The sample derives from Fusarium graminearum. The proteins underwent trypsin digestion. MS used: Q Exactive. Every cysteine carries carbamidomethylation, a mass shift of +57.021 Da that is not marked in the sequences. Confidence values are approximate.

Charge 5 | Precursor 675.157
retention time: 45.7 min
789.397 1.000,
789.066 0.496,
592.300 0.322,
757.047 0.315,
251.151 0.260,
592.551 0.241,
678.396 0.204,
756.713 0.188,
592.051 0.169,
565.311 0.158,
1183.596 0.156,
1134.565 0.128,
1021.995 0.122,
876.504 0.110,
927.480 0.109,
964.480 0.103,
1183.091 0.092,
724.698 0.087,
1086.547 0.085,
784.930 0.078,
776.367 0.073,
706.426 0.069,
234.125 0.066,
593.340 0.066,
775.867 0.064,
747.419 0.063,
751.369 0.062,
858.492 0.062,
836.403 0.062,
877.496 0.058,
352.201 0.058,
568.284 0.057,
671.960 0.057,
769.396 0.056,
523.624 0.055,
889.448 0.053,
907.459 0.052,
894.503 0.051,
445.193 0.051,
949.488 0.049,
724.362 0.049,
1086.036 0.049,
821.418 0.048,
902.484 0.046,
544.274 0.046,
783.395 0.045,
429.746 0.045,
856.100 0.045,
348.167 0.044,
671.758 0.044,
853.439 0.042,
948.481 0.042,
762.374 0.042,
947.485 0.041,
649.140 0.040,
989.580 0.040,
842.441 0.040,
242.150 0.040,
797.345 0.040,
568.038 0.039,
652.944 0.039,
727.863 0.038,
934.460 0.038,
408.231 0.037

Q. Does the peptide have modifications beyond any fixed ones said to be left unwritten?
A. No, none.

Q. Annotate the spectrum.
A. 251.151 -> b2 | 352.201 -> b3 | 408.231 -> y6²⁺ | 523.624 -> y13³⁺ | 565.311 -> y4 | 593.340 -> b5 | 671.758 -> precursor-NH3⁵⁺ | 671.960 -> precursor-NH3⁵⁺ M+1 | 678.396 -> y5 | 706.426 -> b6 | 724.362 -> y18³⁺ | 724.698 -> y18³⁺ M+1 | 756.713 -> y19³⁺ | 757.047 -> y19³⁺ M+1 | 784.930 -> y13²⁺ | 789.066 -> y20³⁺ | 789.397 -> y20³⁺ M+1 | 842.441 -> y14²⁺ | 876.504 -> b8-H2O | 889.448 -> y23³⁺ | 894.503 -> b8 | 964.480 -> y16²⁺ | 989.580 -> b9-H2O | 1021.995 -> y17²⁺ | 1086.036 -> y18²⁺ | 1086.547 -> y18²⁺ M+1 | 1134.565 -> y19²⁺ | 1183.091 -> y20²⁺ | 1183.596 -> y20²⁺ M+1

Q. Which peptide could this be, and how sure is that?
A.
  LHTLQLTSLPPKDDEDVMRPGNVHLYINR, 0.99

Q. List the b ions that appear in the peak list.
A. b2, b3, b5, b6 and b8.

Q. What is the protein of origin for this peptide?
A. Chromosome 1, complete genome (FG01085.1, I1RBY8, Gibberella zeae), residues 205 to 233.